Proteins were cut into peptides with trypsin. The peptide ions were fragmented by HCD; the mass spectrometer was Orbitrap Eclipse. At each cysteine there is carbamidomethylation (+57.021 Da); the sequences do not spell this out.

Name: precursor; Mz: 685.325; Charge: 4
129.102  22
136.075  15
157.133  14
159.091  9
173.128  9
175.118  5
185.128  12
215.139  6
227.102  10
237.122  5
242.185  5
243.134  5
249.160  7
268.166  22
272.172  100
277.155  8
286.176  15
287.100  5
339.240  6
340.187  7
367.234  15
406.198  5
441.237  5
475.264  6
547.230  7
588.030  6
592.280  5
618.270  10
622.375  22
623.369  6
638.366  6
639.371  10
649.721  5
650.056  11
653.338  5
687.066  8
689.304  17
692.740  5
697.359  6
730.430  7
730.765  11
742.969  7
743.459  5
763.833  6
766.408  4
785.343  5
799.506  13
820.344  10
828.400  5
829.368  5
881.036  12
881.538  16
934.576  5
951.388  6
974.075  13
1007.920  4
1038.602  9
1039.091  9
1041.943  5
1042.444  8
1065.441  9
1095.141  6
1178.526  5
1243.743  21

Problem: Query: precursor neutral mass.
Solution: 2737.271 Da; that is (m/z − 1.00728) times 4.

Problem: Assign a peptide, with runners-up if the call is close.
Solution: ALTVPELTQQMFDAKNMMAACDPR (prob. 0.99)

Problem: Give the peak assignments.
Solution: 157.133 (a2); 175.118 (y1); 185.128 (b2); 268.166 (b3-H2O); 272.172 (y2); 286.176 (b3); 340.187 (PEL internal); 367.234 (b4-H2O); 441.237 (PELT internal); 547.230 (y4); 618.270 (y5); 689.304 (y6); 763.833 (y13^2); 785.343 (y20^3); 820.344 (y7); 951.388 (y8); 1007.920 (y17^2); 1065.441 (y9)

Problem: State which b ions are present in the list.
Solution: b2 and b3.

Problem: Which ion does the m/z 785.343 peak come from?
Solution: The peak at m/z 785.343 comes from y20^3, that is, the last 20 residues (PELTQQMFDAKNMMAACDPR), charge 3+.